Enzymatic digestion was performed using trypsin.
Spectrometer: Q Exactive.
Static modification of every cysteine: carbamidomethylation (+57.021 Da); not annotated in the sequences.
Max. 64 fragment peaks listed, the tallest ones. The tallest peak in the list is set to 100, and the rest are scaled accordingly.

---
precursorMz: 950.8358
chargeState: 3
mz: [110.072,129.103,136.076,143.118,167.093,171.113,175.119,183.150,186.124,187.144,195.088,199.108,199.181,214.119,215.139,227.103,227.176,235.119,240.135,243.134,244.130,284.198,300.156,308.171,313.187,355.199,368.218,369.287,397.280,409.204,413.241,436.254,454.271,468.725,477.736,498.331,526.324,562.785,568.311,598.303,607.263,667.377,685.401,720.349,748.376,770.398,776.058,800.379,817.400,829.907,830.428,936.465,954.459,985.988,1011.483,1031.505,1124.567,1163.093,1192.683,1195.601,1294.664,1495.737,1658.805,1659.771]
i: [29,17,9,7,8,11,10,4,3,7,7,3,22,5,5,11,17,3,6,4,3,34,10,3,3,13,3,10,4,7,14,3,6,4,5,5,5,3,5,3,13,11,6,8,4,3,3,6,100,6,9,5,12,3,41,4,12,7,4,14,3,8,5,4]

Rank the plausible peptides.
* ILGLEPEKVNVYGGSVAIGHPLGCSGAR (0.99)

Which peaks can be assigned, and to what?
mz,ion
110.072,immonium H
136.076,immonium Y
143.118,internal-LG-CO
167.093,internal-GH-CO
171.113,internal-LG
175.119,y(1)
186.124,internal-VN-CO
195.088,internal-GH
199.108,internal-EP-CO
199.181,a(2)
214.119,internal-VN
215.139,internal-LE-CO
227.103,internal-EP
227.176,b(2)
235.119,internal-HP
243.134,internal-LE
244.130,internal-GSV
284.198,b(3)
300.156,internal-GLE
308.171,internal-IGH
313.187,internal-VNV
355.199,internal-PEK
369.287,a(4)
397.280,b(4)
409.204,y(8) 2+
413.241,internal-LGLE
468.725,y(9)-H2O 2+
477.736,y(9) 2+
498.331,a(5)
526.324,b(5)
562.785,y(11) 2+
568.311,internal-PEKVN
598.303,y(12) 2+
607.263,y(6)
667.377,internal-PEKVNV
720.349,y(7)
748.376,y(16) 2+
770.398,b(15)-NH3 2+
800.379,y(8)-NH3
817.400,y(8)
829.907,y(17) 2+
936.465,y(19) 2+
954.459,y(9)
985.988,y(20) 2+
1011.483,y(10)
1124.567,y(11)
1163.093,y(23) 2+
1192.683,b(11)
1195.601,y(12)
1294.664,y(13)
1495.737,y(16)
1658.805,y(17)

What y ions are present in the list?
y1, y6, y7, y8, y9, y10, y11, y12, y13, y16, y17, y19, y20 and y23.

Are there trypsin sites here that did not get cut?
The peptide has 1, after K8.

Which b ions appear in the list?
b2, b3, b4, b5 and b11.